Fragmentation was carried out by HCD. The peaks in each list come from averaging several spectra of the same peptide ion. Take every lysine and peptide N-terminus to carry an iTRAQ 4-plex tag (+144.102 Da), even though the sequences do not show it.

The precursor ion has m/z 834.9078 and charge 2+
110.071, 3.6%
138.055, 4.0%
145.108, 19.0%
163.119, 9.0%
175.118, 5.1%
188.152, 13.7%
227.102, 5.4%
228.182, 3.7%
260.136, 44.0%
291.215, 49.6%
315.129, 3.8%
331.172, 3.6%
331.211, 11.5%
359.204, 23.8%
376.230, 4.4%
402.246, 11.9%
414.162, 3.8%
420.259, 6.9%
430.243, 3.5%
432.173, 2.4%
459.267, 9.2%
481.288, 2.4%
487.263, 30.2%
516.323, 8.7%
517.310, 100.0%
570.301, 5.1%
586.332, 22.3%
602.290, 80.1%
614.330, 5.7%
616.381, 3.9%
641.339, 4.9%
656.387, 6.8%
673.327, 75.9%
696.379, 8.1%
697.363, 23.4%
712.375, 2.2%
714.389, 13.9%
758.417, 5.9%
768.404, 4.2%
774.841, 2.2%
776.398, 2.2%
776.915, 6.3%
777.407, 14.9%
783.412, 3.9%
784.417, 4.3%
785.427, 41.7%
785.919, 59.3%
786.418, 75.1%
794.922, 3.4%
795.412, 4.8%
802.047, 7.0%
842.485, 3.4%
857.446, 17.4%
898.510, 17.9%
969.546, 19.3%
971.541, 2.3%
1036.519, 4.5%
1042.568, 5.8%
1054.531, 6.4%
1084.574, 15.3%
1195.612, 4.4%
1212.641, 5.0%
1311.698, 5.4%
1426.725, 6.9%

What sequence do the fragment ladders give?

The 2+ precursor at m/z 834.9078 corresponds to a neutral mass of 1667.801 Da.

Reading the y ions from the C-terminus, with water plus a proton (19.018) as the start:
y1 291.215: +272.197 = K(+144.10)
y2 420.259: +129.044 = E
y3 517.310: +97.051 = P
Difference between MH+ and the last y ion: 1151.50 = an open gap

b ions, from the N-terminus, starting at a proton (1.007):
b1 260.136: +259.129 = D with the terminal +144.10
b2 359.204: +99.068 = V
b3 487.263: +128.059 = Q
b4 602.290: +115.027 = D
b5 673.327: +71.037 = A
b6 786.418: +113.091 = L/I
b7 857.446: +71.028 = A

Across the two ladders, b 857.446 to the complement of y 517.310: 295.06 = an open gap

These singly charged ions give only part of the sequence: DVQDALA{295.06}PEK. L stands for leucine or isoleucine, which have the same mass.

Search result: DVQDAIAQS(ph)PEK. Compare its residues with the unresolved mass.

295.06 = QS(ph) (calculated 295.057)
The peptide's calculated mass is 1667.801 Da.

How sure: secure
Fragment ions: 291.22 is y_1 +K, 420.26 is y_2 +E, 517.31 is y_3 +P, 260.14 is b_1 +D, 359.20 is b_2 +V, 487.26 is b_3 +Q, 602.29 is b_4 +D, 673.33 is b_5 +A, 786.42 is b_6 +I, 857.45 is b_7 +A, 402.25 is y_2-18, 586.33 is y_4-98, 714.39 is y_5-98, 785.43 is y_6-98, 898.51 is y_7-98, 969.55 is y_8-98, 1084.57 is y_9-98, 1212.64 is y_10-98, 1311.70 is y_11-98, 768.40 is b_6-18, 1054.53 is b_9-98, 331.21 is a_2, 459.27 is a_3, 758.42 is a_6, 785.92 is precursor-98^2, 227.10 is internal PE, 315.13 is internal QDA, 145.11 is cleaved tag